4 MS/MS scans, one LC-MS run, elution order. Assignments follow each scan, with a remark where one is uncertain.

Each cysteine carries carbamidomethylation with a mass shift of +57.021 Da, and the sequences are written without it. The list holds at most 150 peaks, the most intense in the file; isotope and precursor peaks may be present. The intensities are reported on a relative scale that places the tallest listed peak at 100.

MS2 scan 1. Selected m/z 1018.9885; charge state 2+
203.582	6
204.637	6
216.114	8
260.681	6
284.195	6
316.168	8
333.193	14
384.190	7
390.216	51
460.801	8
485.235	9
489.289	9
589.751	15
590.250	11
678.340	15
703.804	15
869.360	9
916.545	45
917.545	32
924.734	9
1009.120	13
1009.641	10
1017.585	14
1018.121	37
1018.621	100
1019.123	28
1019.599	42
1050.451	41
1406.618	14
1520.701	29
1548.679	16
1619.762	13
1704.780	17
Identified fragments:
ion	m/z
y2 +WK	333.193
y3 +G	390.216
y4 +V	489.289
b5	678.340
b8 +PCD	1050.451
b9²⁺ +Q	589.751
b11 +VE	1406.618
b11²⁺	703.804
b13 +AA	1548.679
b15 +VG	1704.780
y2-NH3	316.168
a13	1520.701
b9²⁺ M+1	590.250
Peptide: FSTWRPCDQVEAAVGWK
Assignment confidence: fairly high
Runners-up: none in contention
Precursor error: +2.5 ppm
Bonds covered: 7 of 16
Order not shown by the fragments: F1-R5, P6-D8, V10-E11, W16-K17

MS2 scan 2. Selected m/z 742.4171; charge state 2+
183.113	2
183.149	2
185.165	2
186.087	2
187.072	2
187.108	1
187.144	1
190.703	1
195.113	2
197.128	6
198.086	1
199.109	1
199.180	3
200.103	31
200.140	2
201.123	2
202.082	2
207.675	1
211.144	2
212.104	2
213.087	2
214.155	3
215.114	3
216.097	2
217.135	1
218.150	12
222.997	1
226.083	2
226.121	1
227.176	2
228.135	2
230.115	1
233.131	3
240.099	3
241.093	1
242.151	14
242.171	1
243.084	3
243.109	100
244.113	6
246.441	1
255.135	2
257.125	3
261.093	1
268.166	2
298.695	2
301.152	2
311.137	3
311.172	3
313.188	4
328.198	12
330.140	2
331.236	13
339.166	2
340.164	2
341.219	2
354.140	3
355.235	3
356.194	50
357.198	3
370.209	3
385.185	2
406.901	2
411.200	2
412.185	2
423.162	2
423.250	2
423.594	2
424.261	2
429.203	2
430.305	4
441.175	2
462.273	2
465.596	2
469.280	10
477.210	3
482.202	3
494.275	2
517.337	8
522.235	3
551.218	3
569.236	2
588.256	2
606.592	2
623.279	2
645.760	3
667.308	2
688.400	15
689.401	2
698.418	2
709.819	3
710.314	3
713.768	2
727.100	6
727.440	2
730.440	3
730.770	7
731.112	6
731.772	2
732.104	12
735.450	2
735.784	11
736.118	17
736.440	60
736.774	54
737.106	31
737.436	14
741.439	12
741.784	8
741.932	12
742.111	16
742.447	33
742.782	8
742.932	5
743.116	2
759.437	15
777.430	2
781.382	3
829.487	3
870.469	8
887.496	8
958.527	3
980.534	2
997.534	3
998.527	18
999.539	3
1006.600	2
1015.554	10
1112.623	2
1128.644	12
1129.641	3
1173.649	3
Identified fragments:
ion	m/z
y2 +AK	218.150
y3 +L	331.236
y4 +V	430.305
y5 +S	517.337
y7 +GN	688.400
y8 +A	759.437
y9 +Q	887.496
y10 +Q	1015.554
y11 +I	1128.644
b2 +[Carbamyl]-AQ	243.109
b3 +I	356.194
b4 +I	469.280
y2-H2O	200.140
y2-NH3	201.123
y9-NH3	870.469
y10-NH3	998.527
b2-NH3	226.083
b3-NH3	339.166
a2	215.114
a3	328.198
SV internal	187.108
II-CO internal	199.180
QA internal	200.103
NS internal	202.082
QI-CO internal	214.155
II internal	227.176
QI internal	242.151
QQ internal	257.125
NSV internal	301.152
AGNS internal	330.140
QII internal	355.235
IQQ internal	370.209
QQAG internal	385.185
b2 M+1	244.113
b3 M+1	357.198
y7 M+1	689.401
y11 M+1	1129.641
Peptide: [Carbamyl]-AQIIQQAGNSVLAK
Assignment confidence: fairly high
Runners-up: none in contention
Precursor error: +2.8 ppm
Bonds covered: 10 of 13
Order not shown by the fragments: A1-Q2, G8-N9, A13-K14

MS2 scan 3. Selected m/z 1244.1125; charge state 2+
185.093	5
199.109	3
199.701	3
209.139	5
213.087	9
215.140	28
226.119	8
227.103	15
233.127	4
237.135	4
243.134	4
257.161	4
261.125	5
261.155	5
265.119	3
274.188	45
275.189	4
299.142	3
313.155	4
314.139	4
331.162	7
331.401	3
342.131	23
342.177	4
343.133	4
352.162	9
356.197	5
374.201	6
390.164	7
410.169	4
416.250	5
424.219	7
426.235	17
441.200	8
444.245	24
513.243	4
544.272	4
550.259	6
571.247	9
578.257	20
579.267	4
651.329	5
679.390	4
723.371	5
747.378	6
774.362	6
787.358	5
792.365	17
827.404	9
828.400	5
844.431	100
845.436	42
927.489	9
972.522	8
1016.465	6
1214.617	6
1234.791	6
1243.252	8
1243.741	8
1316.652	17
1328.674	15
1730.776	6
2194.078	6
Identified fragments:
ion	m/z
y2 +NK	261.155
y3 +Y	424.219
y6 +DAL	723.371
y14²⁺	827.404
b3 +SDK	331.162
b4 +L	444.245
b3-H2O	313.155
b3-NH3	314.139
b4-H2O	426.235
a4	416.250
Peptide: SDKLPEYTPDVNQLYDALYNK picked at isotope +1
Assignment confidence: medium
Runners-up: none in contention

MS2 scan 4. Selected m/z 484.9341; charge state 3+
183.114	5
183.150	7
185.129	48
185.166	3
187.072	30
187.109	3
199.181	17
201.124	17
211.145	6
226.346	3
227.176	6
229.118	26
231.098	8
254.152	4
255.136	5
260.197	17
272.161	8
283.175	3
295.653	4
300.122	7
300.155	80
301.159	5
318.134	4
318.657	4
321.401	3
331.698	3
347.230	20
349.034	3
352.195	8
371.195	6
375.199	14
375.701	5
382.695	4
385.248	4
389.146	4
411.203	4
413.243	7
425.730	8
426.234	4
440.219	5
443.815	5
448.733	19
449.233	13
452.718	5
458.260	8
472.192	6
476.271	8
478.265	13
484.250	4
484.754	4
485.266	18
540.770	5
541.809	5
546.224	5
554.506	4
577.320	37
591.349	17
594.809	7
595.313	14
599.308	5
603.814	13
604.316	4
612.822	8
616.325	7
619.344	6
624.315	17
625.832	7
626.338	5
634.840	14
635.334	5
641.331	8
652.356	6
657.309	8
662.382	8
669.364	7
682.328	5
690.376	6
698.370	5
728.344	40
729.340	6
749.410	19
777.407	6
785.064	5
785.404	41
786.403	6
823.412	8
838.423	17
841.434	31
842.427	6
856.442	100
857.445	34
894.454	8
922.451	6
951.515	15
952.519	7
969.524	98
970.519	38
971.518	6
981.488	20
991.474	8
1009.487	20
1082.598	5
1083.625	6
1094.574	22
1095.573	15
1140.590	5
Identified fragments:
ion	m/z
y2 +LK	260.197
y3 +S	347.230
y5 +TE[Cation:Na]	599.308
y6 +V	698.370
y7 +S	785.404
y8 +A	856.442
y9 +I	969.524
y10 +I	1082.598
y10²⁺	541.809
y11²⁺ +A	577.320
y12²⁺ +D	634.840
b2 +AL	185.129
b3 +D	300.155
b4 +A	371.195
y8-H2O	838.423
y9-H2O	951.515
y12-H2O²⁺	625.832
a3	272.161
VT-H2O internal	183.114
DA internal	187.072
SV internal	187.109
II-CO internal	199.181
VT internal	201.124
II internal	227.176
LD internal	229.118
IIAS internal	385.248
LDAI internal	413.243
b3 M+1	301.159
y12-H2O²⁺ M+1	626.338
y7 M+1	786.403
y8 M+1	857.445
y9-H2O M+1	952.519
y9 M+1	970.519
y9 M+2	971.518
Peptide: ALDAIIASVTESLK with a sodium ion in place of a proton (+21.982 Da); the site is not settled
Assignment confidence: fairly high
Runners-up: none in contention

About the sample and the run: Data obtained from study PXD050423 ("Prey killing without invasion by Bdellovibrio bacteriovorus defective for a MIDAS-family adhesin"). Sample conditions: organism: Escherichia coli prey with Bdellovibrio bacteriovorus predator; strain: B. bacteriovorus HD100 Δbd0875 on E. coli S17-1; material: empty bdelloplasts enriched by Percoll gradient; genotype: predator deletion of bd0875 (MIDAS adhesin). The protease here was trypsin. How were the spectra acquired? On Q Exactive, using HCD.